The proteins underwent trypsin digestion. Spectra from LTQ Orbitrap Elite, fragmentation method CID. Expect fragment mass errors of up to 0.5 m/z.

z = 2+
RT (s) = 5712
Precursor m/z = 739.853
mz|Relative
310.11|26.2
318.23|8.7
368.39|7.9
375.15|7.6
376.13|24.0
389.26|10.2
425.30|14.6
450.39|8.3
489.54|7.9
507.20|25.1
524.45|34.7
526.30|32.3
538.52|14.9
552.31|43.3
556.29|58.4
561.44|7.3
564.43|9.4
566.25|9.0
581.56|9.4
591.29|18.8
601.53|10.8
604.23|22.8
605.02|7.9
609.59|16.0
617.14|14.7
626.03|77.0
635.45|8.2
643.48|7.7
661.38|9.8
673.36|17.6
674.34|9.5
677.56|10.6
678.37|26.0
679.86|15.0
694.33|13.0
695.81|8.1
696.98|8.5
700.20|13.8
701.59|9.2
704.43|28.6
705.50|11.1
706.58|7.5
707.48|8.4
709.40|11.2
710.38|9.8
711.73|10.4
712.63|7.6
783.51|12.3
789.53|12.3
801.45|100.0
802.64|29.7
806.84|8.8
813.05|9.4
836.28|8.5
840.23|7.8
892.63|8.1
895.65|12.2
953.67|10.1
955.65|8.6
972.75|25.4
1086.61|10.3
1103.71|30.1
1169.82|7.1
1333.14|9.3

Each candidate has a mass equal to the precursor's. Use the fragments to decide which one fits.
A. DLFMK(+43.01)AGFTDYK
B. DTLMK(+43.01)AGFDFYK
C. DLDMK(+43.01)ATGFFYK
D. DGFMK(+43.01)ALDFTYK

A, i.e. DLFMK(+43.01)AGFTDYK. Matched b and y fragment ions: 16 for A, 2 for B, 5 for C and 4 for D.

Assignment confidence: high, 90%
Fragment ions:
* 801.45 = y7
* 626.03 = y10²⁺
* 552.31 = y9²⁺
* 526.30 = y4
* 1103.71 = y9
* 802.64 = y7 M+1
* 310.11 = y2
* 678.37 = b5
* 972.75 = y8
* 507.20 = b4
* 376.13 = b3
* 673.36 = y5
* 425.30 = y3
* 783.51 = y7-H2O
* 1086.61 = y9-NH3
* 953.67 = b8
* 661.38 = b5-NH3
* 674.34 = y5 M+1
* 375.15 = b6²⁺
* 1169.82 = b10